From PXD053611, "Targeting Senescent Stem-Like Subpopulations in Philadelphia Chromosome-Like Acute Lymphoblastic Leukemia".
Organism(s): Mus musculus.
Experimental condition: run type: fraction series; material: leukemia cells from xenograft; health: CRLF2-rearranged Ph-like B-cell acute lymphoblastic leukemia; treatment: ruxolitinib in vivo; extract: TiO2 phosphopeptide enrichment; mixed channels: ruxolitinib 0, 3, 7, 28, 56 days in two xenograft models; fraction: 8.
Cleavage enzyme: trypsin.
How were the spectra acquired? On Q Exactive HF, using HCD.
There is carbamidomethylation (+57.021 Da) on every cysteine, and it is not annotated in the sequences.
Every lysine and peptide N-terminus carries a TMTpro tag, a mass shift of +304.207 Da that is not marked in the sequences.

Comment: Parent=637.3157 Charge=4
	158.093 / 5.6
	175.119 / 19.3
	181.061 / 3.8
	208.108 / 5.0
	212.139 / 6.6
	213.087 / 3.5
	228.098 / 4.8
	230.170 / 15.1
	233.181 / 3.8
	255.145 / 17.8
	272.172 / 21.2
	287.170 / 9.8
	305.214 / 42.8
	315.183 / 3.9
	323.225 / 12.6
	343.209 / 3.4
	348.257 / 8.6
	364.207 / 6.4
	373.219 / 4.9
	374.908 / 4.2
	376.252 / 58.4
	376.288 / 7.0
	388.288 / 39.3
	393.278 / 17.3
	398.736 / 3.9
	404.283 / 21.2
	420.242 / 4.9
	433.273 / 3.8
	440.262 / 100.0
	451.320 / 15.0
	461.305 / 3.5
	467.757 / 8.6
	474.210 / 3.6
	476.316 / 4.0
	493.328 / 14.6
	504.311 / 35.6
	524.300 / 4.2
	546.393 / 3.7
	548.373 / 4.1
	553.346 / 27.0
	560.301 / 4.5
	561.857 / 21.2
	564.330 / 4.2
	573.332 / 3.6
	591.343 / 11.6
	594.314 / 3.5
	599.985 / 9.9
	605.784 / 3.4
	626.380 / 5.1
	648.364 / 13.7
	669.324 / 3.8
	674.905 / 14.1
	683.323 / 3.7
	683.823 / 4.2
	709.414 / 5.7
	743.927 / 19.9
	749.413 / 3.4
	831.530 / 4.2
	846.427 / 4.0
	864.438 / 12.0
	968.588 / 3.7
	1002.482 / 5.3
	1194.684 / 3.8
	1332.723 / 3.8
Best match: AQSGTDS[Phospho]S[Phospho]PEHKIPAPR (confidence 0.99)
PTMs: phosphorylation on S7 and phosphorylation on S8; Precursor mass error: +4.4 ppm; Cleavages seen: 15 of 16; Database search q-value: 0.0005; Protein: Serine/arginine repetitive matrix protein 2 (Srrm2, Q8BTI8)
Peaks accounted for:
175.119: y1
272.172: y2
343.209: y3
440.262: y4
553.346: y5
493.328: y6(2+)
561.857: y7(2+)
374.908: y7(3+)
626.380: y8(2+)
674.905: y9(2+)
376.252: b1
504.311: b2
591.343: b3
648.364: b4
749.413: b5
864.438: b6
158.093: y1-NH3
255.145: y2-NH3
709.414: y10-H3PO4(2+)
573.332: b3-H2O
846.427: b6-H2O
348.257: a1
476.316: a2
546.393: int KI
305.214: tag ion